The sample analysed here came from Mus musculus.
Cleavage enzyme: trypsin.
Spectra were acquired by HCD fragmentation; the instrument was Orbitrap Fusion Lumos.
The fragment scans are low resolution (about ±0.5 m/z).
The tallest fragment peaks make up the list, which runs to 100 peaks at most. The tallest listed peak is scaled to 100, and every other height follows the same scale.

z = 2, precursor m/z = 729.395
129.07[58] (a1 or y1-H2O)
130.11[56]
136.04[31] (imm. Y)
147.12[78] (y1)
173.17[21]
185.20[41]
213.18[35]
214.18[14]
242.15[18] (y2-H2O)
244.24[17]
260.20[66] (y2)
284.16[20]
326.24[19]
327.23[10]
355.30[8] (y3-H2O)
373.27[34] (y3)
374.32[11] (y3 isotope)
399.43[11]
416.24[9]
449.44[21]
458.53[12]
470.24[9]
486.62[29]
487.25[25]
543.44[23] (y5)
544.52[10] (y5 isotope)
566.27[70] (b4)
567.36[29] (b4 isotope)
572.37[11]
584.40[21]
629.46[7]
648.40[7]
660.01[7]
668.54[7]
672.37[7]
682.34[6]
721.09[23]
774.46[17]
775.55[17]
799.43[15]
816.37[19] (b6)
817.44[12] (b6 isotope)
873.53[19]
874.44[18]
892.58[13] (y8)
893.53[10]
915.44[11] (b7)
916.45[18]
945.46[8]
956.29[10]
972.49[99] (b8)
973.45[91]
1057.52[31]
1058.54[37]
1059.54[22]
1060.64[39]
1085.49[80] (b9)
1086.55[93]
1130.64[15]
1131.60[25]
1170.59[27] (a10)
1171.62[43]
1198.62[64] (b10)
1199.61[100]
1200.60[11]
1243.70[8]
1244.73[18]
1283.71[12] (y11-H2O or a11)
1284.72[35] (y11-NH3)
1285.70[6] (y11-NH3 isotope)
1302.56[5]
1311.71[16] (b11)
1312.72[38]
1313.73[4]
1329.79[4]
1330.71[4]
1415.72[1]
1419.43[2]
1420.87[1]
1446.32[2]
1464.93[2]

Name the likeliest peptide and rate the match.
* RYMDYSVGILIK, 0.99

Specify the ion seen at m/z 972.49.
You are looking at b8 at m/z 972.49, which corresponds to the first 8 residues (RYMDYSVG), charge 1+.

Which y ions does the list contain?
y1, y2, y3, y5 and y8.